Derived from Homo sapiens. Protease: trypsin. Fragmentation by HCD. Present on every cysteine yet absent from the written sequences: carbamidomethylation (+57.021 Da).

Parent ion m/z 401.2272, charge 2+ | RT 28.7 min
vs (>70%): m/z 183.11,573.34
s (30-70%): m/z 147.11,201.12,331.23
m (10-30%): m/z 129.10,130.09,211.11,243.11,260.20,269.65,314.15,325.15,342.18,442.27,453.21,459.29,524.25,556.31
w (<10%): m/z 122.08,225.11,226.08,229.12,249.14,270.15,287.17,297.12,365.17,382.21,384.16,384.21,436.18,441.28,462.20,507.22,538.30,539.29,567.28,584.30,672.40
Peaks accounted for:
y1 +K: 147.11
y2 +L: 260.20
y3 +A: 331.23
y4 +Q: 459.29
y5 +N: 573.34
y5^2+: 287.17
y6 +V: 672.40
b2 +EV: 229.12
y1-H2O: 129.10
y1-NH3: 130.09
y4-H2O: 441.28
y4-NH3: 442.27
y5-NH3: 556.31
b2-H2O: 211.11
b3-H2O: 325.15
b4-H2O: 453.21
b5-H2O: 524.25
a2: 201.12
int NQ: 243.11
int NQA: 314.15
int VNQ: 342.18
Matches:
  EVNQALK [very high]
PTMs: none
Formula: C34H60N10O12
Theoretical neutral mass: 800.4392 Da
Precursor mass error: +0.8 ppm
Intensity explained: 66%
Source protein: RUN and FYVE domain-containing protein 1 (RUFY1, Q96T51)
Location: 629-635
Neutral mass: 800.440 Da
Residues the ladder does not order: none